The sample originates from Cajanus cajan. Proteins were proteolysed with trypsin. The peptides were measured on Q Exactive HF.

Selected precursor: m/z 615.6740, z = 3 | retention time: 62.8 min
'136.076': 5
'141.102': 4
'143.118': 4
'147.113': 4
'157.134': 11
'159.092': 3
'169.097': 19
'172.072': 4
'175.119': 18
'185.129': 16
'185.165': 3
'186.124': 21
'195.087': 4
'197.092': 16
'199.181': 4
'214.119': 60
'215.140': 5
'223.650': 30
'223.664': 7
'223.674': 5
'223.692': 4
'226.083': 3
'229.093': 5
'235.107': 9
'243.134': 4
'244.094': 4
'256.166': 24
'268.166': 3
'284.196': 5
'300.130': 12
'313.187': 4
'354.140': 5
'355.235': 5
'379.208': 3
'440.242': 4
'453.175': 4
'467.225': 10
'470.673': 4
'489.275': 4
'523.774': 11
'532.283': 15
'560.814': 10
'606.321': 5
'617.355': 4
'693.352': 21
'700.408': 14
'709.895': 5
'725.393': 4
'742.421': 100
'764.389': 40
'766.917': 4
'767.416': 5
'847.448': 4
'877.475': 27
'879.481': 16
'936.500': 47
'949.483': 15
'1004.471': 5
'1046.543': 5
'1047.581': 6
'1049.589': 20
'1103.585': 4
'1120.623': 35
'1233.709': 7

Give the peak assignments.
175.119: y1 +R
532.283: y6
742.421: y8 +PL
879.481: y9 +H
440.242: y9^2
936.500: y10 +G
1049.589: y11 +L
1120.623: y12 +A
560.814: y12^2
1233.709: y13 +I
617.355: y13^2
709.895: y16^2 +GGA
766.917: y17^2 +N
214.119: b2 +VN
313.187: b3 +V
725.393: b8
1103.585: b12
197.092: b2-NH3
467.225: b5-NH3
186.124: a2
157.134: int. AI-CO
172.072: int. NG
185.129: int. AI
195.087: int. GH
229.093: int. NGG
256.166: int. AIA
268.166: int. PLG
300.130: int. NGGA
355.235: int. IALG
379.208: int. ALGH
767.416: y17^2 isotope

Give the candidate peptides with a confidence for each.
VNVNGGAIALGHPLGATGAR (firm)